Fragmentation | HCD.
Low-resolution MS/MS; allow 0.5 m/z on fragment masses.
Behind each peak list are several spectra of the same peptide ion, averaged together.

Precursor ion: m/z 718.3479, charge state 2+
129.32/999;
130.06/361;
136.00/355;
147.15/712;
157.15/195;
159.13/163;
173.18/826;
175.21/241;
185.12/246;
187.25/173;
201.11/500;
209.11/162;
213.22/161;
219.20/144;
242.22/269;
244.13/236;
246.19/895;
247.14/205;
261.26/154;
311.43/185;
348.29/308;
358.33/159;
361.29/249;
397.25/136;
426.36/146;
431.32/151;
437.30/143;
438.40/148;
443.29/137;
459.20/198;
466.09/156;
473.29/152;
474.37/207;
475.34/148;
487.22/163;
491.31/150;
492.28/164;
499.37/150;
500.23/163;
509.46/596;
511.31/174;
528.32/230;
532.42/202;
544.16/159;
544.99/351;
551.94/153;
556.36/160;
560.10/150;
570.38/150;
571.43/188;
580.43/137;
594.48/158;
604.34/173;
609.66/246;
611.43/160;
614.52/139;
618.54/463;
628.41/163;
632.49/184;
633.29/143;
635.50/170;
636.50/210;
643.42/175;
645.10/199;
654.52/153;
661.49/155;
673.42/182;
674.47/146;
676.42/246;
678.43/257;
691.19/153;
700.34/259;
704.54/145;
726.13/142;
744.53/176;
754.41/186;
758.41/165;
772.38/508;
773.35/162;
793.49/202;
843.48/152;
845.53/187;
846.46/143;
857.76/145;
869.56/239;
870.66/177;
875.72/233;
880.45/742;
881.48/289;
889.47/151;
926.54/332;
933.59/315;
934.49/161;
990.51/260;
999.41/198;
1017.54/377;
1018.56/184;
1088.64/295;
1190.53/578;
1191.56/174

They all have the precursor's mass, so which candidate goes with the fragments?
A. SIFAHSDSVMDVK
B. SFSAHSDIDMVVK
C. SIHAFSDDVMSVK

Option A, SIFAHSDSVMDVK. Matched b and y ions stand at 22 for A, 7 for B and 17 for C.

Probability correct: 0.99
Fragment matches:
* 246.19 = y2
* 173.18 = a2
* 880.45 = y8
* 147.15 = y1
* 509.46 = y9++
* 1190.53 = b11
* 201.11 = b2
* 618.54 = y11++
* 1017.54 = y9
* 544.99 = y10++
* 926.54 = b9-H2O
* 348.29 = b3
* 1088.64 = y10
* 881.48 = y8 M+1
* 678.43 = y6
* 361.29 = y3
* 528.32 = a5
* 793.49 = y7
* 1018.56 = y9 M+1
* 643.42 = b6
* 1191.56 = b11 M+1
* 758.41 = b7
* 492.28 = y4
* 556.36 = b5
* 397.25 = y7++